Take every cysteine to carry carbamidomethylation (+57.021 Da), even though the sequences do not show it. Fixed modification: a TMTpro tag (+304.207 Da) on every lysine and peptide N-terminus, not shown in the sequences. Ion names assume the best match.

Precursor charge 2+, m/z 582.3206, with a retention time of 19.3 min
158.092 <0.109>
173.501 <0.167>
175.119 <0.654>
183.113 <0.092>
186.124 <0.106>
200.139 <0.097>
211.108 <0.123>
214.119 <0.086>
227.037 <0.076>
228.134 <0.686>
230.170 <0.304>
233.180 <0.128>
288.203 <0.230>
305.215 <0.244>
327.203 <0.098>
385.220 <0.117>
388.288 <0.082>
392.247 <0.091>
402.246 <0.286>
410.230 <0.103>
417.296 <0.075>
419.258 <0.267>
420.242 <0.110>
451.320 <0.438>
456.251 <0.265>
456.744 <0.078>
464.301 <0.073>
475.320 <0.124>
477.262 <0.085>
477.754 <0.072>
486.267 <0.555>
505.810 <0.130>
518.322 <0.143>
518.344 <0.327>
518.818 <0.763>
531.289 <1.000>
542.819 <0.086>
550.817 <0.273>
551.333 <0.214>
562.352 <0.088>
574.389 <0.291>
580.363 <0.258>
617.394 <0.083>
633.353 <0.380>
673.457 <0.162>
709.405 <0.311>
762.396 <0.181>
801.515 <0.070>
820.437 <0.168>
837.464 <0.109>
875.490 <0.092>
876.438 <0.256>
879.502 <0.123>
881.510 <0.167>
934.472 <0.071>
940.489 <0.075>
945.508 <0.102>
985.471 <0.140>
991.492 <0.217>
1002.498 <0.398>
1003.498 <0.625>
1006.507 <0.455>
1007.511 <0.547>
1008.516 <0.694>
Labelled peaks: y1 +R at 175.119, y2 +I at 288.203, y3 +N at 402.246, y4 +E at 531.289, b1 +N at 419.258, b2 +V at 518.322, b3 +D at 633.353, b4 +E at 762.396, b5 +N at 876.438, y1-NH3 at 158.092, y3-NH3 at 385.220, whole tag at 305.215
Top candidate: NVDENIR
Reliability: very strong, 99%
Modifications: only the fixed ones
Chemical formula: C42[13C]7H83N13[15N]2O17
Explained intensity: 26%
Bonds covered: 6 of 6
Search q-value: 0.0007
From protein: Pinin (Pnn, D3ZAY8)
Protein positions: 21-27
Species: Rattus norvegicus
Measured neutral mass: 1162.627 Da
Stretches of unproven order: none

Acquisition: Derived from Rattus norvegicus. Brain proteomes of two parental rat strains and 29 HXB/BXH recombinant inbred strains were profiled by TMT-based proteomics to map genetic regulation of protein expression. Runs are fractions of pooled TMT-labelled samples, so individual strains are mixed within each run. Recorded for this sample: material: whole brain. The digesting enzyme was trypsin. Fragmentation by HCD; spectra measured on Orbitrap Fusion.